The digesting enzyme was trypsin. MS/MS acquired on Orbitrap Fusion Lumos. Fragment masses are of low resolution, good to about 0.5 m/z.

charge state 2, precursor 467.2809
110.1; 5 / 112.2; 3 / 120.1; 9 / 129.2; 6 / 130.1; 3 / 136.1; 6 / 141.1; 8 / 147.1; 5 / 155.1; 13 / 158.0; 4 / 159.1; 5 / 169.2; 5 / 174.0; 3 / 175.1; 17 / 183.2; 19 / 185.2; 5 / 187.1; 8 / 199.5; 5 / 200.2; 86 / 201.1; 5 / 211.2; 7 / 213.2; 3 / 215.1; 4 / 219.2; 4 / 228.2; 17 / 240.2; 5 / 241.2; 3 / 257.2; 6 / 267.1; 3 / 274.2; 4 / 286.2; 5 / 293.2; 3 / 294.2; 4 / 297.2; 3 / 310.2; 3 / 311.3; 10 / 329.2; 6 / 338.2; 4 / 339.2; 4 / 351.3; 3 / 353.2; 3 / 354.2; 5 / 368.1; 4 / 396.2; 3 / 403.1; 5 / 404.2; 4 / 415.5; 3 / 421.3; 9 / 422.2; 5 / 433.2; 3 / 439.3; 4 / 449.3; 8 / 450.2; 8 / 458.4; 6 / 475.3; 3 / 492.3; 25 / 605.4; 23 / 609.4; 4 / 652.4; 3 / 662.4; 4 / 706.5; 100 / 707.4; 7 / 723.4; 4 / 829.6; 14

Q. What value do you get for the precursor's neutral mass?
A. The value is 932.547 Da, the product of (m/z − 1.00728) and 2.

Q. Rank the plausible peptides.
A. NITIAFVR (0.99)

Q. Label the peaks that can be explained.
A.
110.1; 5 unknown / 112.2; 3 unknown / 120.1; 9 F immonium / 129.2; 6 unknown / 130.1; 3 unknown / 136.1; 6 unknown / 141.1; 8 unknown / 147.1; 5 unknown / 155.1; 13 unknown / 158.0; 4 unknown / 159.1; 5 unknown / 169.2; 5 unknown / 174.0; 3 unknown / 175.1; 17 y1+ / 183.2; 19 unknown / 185.2; 5 unknown / 187.1; 8 unknown / 199.5; 5 unknown / 200.2; 86 a2+ / 201.1; 5 unknown / 211.2; 7 b2-NH3+ / 213.2; 3 unknown / 215.1; 4 unknown / 219.2; 4 unknown / 228.2; 17 b2+ / 240.2; 5 unknown / 241.2; 3 unknown / 257.2; 6 y2-NH3+ / 267.1; 3 unknown / 274.2; 4 y2+ / 286.2; 5 unknown / 293.2; 3 unknown / 294.2; 4 unknown / 297.2; 3 unknown / 310.2; 3 unknown / 311.3; 10 b3-H2O+ / 329.2; 6 b3+ / 338.2; 4 unknown / 339.2; 4 unknown / 351.3; 3 unknown / 353.2; 3 unknown / 354.2; 5 unknown / 368.1; 4 unknown / 396.2; 3 unknown / 403.1; 5 unknown / 404.2; 4 unknown / 415.5; 3 unknown / 421.3; 9 y3+ / 422.2; 5 unknown / 433.2; 3 unknown / 439.3; 4 unknown / 449.3; 8 unknown / 450.2; 8 unknown / 458.4; 6 unknown / 475.3; 3 y4-NH3+ / 492.3; 25 y4+ / 605.4; 23 y5+ / 609.4; 4 unknown / 652.4; 3 unknown / 662.4; 4 unknown / 706.5; 100 y6+ / 707.4; 7 y6+ isotope / 723.4; 4 unknown / 829.6; 14 unknown

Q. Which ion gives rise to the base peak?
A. The peak at m/z 706.5 belongs to y6+, i.e. the last 6 residues (TIAFVR), charge 1+.

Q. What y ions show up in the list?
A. y1, y2, y3, y4, y5 and y6.

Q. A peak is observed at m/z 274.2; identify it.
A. Ion: y2+. m/z: 274.2. Corresponds to the last 2 residues (VR), charge 1+.